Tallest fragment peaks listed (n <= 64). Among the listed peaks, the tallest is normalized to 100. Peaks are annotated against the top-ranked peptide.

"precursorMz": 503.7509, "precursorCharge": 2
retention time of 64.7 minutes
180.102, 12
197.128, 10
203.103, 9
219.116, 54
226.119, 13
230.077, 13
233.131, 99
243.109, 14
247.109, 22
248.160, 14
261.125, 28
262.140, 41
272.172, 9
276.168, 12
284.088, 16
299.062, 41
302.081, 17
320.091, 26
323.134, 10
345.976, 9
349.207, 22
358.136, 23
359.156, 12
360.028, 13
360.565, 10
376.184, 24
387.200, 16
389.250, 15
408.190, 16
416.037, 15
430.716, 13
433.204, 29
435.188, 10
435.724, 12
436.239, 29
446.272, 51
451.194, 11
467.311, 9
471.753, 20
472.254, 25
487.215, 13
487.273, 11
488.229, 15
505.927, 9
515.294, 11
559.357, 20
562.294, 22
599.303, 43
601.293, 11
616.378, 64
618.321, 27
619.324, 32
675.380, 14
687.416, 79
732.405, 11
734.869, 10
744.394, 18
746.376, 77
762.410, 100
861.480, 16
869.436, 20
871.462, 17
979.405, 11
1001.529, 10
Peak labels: 276.168 (y2 +TR); 389.250 (y3 +I); 446.272 (y4 +G); 559.357 (y5 +L); 616.378 (y6 +G); 687.416 (y7 +A); 320.091 (b3 +DGM[Oxidation]); 302.081 (b3-H2O); 471.753 (prec-CH4SO++)
Possible peptides:
#1 DGM[Oxidation]AGLGITR (prob. 99%)
Formula: C40H71N13O15S
Theoretical neutral mass: 1005.4913 Da
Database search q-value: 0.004
Source protein: ThiH protein (thiH, Q8KEJ2)
Order not fixed by the main ion series: D1-M3, T9-R10

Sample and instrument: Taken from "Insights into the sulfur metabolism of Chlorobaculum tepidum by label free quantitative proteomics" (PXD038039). The biological material was derived from Chlorobaculum tepidum TLS. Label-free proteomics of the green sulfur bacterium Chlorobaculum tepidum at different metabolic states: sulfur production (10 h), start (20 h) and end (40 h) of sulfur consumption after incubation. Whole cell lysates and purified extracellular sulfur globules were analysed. Enzyme: trypsin. Which fragmentation method? HCD.